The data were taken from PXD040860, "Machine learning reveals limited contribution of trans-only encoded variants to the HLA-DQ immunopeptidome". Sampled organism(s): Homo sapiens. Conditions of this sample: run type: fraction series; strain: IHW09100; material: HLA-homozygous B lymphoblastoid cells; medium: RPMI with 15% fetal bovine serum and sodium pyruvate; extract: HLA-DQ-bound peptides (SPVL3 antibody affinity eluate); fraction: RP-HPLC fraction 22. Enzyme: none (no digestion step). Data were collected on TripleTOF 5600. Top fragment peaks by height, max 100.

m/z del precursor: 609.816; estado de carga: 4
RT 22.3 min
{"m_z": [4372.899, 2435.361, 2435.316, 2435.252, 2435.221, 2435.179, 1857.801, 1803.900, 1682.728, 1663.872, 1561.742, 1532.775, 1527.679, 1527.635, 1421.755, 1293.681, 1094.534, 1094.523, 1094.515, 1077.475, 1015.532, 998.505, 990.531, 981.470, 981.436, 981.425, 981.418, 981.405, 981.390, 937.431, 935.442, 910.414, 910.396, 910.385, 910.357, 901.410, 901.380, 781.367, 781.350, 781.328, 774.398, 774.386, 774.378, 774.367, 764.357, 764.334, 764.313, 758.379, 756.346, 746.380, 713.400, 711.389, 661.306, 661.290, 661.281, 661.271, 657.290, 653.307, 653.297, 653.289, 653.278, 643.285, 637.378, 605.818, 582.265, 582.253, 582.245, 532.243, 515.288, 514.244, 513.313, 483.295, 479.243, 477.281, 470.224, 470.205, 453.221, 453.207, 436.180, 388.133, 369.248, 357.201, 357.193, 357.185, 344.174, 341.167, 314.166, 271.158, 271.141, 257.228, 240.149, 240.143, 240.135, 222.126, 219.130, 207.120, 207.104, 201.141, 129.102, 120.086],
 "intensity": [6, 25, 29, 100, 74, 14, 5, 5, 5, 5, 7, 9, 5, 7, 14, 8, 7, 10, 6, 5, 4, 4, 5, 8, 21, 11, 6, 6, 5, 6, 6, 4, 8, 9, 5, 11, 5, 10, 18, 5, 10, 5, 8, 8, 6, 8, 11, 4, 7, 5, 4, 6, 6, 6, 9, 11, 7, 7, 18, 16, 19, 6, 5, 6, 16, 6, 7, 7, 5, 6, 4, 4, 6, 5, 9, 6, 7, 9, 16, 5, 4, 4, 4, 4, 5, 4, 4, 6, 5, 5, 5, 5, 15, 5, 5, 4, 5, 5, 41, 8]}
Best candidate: [+42.0106]-MEKTELIQKAKLAEQAERYD
Est. probability: 0.99
PTMs: acetylation on the N-terminus; Formula: C105H174N28O36S; Theoretical neutral mass: 2435.2366 Da; Bond coverage: 12 of 19; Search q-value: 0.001; Precursor neutral mass: 2435.235 Da; Stretches of unproven order: M1-T4, I7-Q8, A10-K11, R18-D20
Fragment assignments:
207.104 b3-H2O++
357.193 int. AER
436.180 y3-NH3+
453.207 y3+
514.244 b4-H2O+
532.243 b4+
582.253 y4+
643.285 b5-H2O+
653.289 y5+
661.290 b5+
711.389 y12++
746.380 a6+
756.346 b6-H2O+
764.313 y6-NH3+
774.367 b6+
781.350 y6+
910.385 y7+
981.425 y8+
998.505 b8-NH3+
1015.532 b8+
1077.475 y9-NH3+
1094.515 y9+
1293.681 y11+
1421.755 y12+
1532.775 y13-NH3+